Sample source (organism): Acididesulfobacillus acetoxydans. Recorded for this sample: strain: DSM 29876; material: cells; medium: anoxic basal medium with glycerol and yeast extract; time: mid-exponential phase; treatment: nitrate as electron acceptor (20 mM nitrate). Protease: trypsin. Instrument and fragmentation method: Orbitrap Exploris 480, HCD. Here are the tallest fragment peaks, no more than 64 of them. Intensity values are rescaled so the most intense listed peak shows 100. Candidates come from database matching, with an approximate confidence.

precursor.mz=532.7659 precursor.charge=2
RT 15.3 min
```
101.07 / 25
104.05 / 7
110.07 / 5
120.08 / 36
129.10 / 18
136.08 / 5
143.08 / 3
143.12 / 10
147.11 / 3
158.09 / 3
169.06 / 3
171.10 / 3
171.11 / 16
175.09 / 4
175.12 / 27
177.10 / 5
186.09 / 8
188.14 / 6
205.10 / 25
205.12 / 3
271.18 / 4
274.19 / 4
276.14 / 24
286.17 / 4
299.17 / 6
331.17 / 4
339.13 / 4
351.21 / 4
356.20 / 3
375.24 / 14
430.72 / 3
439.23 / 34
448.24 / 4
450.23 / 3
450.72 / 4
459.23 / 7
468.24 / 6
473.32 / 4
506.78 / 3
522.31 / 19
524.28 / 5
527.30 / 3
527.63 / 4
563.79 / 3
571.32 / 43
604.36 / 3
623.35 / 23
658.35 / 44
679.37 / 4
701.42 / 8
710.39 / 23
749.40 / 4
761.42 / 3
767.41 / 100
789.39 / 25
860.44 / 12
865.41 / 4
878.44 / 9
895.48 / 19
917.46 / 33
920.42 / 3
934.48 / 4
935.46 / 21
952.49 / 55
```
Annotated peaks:
| m/z | ion |
|---|---|
| 175.12 | y1 |
| 571.32 | y5 |
| 286.17 | y5++ |
| 658.35 | y6 |
| 789.39 | y7 |
| 860.44 | y8 |
| 430.72 | y8++ |
| 917.46 | y9 |
| 459.23 | y9++ |
| 205.10 | b2 |
| 276.14 | b3 |
| 158.09 | y1-NH3 |
| 450.23 | y9-H2O++ |
| 450.72 | y9-NH3++ |
| 177.10 | a2 |
| 104.05 | immonium M |
| 120.08 | immonium F |
First choice: FGAMSPAVER
Confidence: high
Molecular formula: C46H73N13O14S
Monoisotopic mass: 1063.5121 Da
Mass error: +4.9 ppm
Share of listed intensity explained: 37%
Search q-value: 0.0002
From protein: Single-stranded-DNA-specific exonuclease RecJ (DEACI_2372, A0A8S0Y369)
Protein's organism: Acididesulfobacillus acetoxydans
Neutral mass: 1063.517 Da
Likely also present: LGQGSTFTVR (2+), giving b2 171.11, y2 274.19, b3 299.17, b4 356.20, y3 375.24, y4 522.31, y5 623.35, y6 710.39, y7 767.41, y9 952.49